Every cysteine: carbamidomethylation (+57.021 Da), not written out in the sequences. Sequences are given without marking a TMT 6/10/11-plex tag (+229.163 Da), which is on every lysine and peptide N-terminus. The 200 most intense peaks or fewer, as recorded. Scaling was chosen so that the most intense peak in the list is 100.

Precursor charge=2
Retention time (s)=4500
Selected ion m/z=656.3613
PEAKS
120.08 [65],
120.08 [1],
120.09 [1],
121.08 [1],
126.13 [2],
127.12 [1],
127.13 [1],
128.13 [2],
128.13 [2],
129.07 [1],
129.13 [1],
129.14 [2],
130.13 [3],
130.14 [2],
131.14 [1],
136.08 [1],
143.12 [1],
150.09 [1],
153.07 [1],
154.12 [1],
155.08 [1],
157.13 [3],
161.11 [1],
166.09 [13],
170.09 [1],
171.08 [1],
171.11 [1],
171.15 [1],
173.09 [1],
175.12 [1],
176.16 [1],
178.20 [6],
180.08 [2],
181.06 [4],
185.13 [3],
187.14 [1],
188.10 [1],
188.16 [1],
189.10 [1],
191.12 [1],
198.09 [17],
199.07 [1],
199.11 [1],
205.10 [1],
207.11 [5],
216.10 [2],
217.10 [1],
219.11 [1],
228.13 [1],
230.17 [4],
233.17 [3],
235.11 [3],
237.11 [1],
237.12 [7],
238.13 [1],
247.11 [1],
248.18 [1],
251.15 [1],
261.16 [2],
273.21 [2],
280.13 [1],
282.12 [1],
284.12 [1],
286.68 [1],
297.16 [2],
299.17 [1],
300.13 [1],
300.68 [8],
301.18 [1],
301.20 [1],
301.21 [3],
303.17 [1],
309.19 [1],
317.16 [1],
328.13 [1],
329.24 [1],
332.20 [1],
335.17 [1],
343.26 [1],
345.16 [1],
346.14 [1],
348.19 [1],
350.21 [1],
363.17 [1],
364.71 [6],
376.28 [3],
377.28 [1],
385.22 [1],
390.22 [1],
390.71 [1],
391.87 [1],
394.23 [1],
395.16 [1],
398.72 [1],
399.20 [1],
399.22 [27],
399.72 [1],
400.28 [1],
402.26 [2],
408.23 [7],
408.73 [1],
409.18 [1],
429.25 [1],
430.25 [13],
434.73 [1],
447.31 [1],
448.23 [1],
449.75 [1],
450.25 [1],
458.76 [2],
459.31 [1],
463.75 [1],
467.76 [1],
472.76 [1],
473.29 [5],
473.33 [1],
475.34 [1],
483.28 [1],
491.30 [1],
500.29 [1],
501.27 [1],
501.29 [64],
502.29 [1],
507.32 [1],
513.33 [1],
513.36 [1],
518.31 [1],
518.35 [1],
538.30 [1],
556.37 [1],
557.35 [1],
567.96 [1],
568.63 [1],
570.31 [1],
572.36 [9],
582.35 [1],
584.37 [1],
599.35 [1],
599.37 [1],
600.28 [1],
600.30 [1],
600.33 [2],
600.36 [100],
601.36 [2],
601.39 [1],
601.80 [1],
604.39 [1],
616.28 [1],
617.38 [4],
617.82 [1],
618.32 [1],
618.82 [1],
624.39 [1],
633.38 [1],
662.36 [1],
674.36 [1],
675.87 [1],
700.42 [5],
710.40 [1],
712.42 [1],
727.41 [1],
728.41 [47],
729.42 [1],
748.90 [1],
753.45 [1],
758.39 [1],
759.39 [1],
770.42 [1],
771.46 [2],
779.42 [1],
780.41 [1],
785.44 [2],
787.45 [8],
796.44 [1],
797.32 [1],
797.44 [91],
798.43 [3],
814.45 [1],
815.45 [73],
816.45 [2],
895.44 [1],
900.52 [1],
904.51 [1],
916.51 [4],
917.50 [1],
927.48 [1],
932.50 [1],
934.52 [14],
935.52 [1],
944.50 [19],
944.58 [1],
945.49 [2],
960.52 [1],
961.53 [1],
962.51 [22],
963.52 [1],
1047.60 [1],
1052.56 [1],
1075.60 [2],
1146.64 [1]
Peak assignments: y1 +F = 166.09 | y2 +A = 237.12 | y3 +L = 350.21 | b1 +A = 301.21 | b2 +E = 430.25 | b3 +A = 501.29 | b4 +V = 600.36 | b5 +Q = 728.41 | b6 +S = 815.45 | b7 +F = 962.51 | b8 +L = 1075.60 | b9 +A = 1146.64 | y2-H2O = 219.11 | y3-H2O = 332.20 | b3-H2O = 483.28 | b4-H2O = 582.35 | b5-H2O = 710.40 | b6-H2O = 797.44 | b7-H2O = 944.50 | b7-NH3 = 945.49 | a1 = 273.21 | a2 = 402.26 | a3 = 473.29 | a4 = 572.36 | a5 = 700.42 | a6 = 787.45 | a7 = 934.52 | a8 = 1047.60 | int. AV-CO = 143.12 | int. LA-CO = 157.13 | int. AV = 171.11 | int. LA = 185.13 | int. QS-CO = 188.10 | int. QS-H2O = 198.09 | int. SF-CO = 207.11 | int. QS = 216.10 | int. SF-H2O = 217.10 | int. VQ = 228.13 | int. FL-CO = 233.17 | int. SF = 235.11 | int. FL = 261.16 | int. AVQ = 299.17 | int. QSF-H2O = 345.16 | int. SFL = 348.19 | int. QSF = 363.17 | immonium F = 120.08 | intact tag = 230.17 | tag reporter = 126.13 | tag reporter = 127.12 | tag reporter = 127.13 | tag reporter = 128.13 | tag reporter = 128.13 | tag reporter = 129.13 | tag reporter = 129.14 | tag reporter = 130.13 | tag reporter = 130.14 | tag reporter = 131.14 | immonium F isotope = 121.08 | y2 isotope = 238.13 | b3 isotope = 502.29 | b4 isotope = 601.36 | b5 isotope = 729.42 | b6-H2O isotope = 798.43 | b6 isotope = 816.45 | a7 isotope = 935.52 | b7 isotope = 963.52
Likeliest peptide: AEAVQSFLAF (99%)
Modifications: only the fixed ones
Theoretical neutral mass: 1310.7073 Da
Error: +0.5 ppm
Intensity explained: 82%
Cleavages seen: 9 of 9
Source protein: Microsomal triglyceride transfer protein large subunit (Mttp, O08601)
Location: 323-332
Protein's organism: Mus musculus
Neutral mass: 1310.708 Da
Termini: one end was not made by the enzyme

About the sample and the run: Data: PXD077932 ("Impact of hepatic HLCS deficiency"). Species of origin: Mus musculus. The sample: run type: fraction series; material: liver; genotype: Hlcs floxed; time: 24 h fasted; tmt mix: eGFP-injected control and iCre-injected Hlcs liver knockout; fraction: 10. The protease used was trypsin. Instrument: Orbitrap Fusion Lumos (fragmentation by HCD).